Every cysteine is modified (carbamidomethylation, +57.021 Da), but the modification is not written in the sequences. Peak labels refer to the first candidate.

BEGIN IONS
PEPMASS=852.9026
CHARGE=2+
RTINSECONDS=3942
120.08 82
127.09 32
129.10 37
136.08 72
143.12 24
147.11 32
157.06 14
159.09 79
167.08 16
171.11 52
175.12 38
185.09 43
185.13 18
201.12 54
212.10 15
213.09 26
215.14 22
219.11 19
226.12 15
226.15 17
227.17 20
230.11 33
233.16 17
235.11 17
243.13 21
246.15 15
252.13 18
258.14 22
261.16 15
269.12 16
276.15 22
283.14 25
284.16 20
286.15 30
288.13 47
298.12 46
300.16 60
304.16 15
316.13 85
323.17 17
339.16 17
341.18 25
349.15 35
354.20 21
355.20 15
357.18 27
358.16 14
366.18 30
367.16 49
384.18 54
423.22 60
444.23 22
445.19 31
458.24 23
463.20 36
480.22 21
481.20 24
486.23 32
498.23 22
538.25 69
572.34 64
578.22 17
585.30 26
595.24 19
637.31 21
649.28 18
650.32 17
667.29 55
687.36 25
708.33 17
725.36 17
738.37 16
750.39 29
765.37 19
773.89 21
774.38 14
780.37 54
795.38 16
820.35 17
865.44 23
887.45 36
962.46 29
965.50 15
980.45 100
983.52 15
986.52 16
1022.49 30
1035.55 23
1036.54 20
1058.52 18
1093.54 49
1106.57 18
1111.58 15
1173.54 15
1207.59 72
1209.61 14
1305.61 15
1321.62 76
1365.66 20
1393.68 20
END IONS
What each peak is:
  147.11 y(1)
  276.15 y(2)
  423.22 y(3)
  538.25 y(4)
  667.29 y(5)
  780.37 y(6)
  980.45 y(8)
  1093.54 y(9)
  1207.59 y(10)
  1321.62 y(11)
  213.09 b(2)
  384.18 b(3)
  498.23 b(4)
  725.36 b(6)
  129.10 y(1)-H2O
  258.14 y(2)-H2O
  649.28 y(5)-H2O
  962.46 y(8)-H2O
  738.37 y(12)-NH3++
  366.18 b(3)-H2O
  367.16 b(3)-NH3
  480.22 b(4)-H2O
  481.20 b(4)-NH3
  595.24 b(5)-NH3
  708.33 b(6)-NH3
  185.09 a(2)
  339.16 NLE-H2O internal
  357.18 NLE internal
  358.16 LED internal
  120.08 F immonium
Best candidate: DPK[+43.0058]NNLEALEDFEK, very likely
Monoisotopic mass: 1703.8002 Da
Error: -5.6 ppm
Share of listed intensity explained: 39%
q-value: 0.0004
Taxon: Homo sapiens
Observed mass: 1703.791 Da
Order not shown by the fragments: D1-P2, E7-A8

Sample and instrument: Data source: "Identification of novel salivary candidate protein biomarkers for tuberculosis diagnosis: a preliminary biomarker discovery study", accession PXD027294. Sample origin: Homo sapiens. Recorded for this sample: material: saliva. Digestion was done with trypsin. Instrument and fragmentation method: Q Exactive, HCD.